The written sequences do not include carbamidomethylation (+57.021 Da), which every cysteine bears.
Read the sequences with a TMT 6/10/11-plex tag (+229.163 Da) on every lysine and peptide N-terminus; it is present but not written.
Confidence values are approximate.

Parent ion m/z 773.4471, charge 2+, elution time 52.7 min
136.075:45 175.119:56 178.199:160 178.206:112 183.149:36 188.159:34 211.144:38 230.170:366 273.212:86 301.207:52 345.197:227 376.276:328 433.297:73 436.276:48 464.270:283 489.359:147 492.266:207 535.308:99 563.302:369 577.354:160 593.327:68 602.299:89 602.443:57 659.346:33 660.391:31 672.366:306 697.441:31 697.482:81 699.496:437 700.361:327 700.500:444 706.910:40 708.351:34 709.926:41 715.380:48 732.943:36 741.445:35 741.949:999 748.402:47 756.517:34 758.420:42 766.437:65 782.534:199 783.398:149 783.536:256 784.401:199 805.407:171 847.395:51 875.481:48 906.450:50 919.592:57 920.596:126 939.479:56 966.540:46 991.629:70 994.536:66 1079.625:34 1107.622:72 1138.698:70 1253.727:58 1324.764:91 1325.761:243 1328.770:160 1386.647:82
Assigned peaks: 376.276 (y1 +K), 489.359 (y2 +L), 602.443 (y3 +L), 699.496 (y4 +P), 345.197 (b1 +D), 492.266 (b2 +F), 563.302 (b3 +A), 700.361 (b4 +H), 847.395 (b5 +M[Oxidation]), 782.534 (y5-CH4SO), 919.592 (y6-CH4SO), 783.398 (b5-CH4SO), 464.270 (a2), 535.308 (a3), 672.366 (a4), 741.445 (p-CH4SO^2+), 230.170 (intact tag)
Likeliest peptide: DFAHM[Oxidation]PLLK (99%)
Molecular formula: C66[13C]8H118N14[15N]2O17S
Mass error: +0.4 ppm
Bond coverage: 8 of 8
Species: Mus musculus
Observed mass: 1544.880 Da
Residues whose order the peaks leave open: none

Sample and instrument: Organism(s): Mus musculus. Sample details: run type: fraction series; material: liver; genotype: Hlcs floxed; time: 24 h fasted; tmt mix: eGFP-injected control and iCre-injected Hlcs liver knockout; fraction: 7. The peptides result from digestion with trypsin. Instrument and fragmentation method: Orbitrap Fusion Lumos, HCD.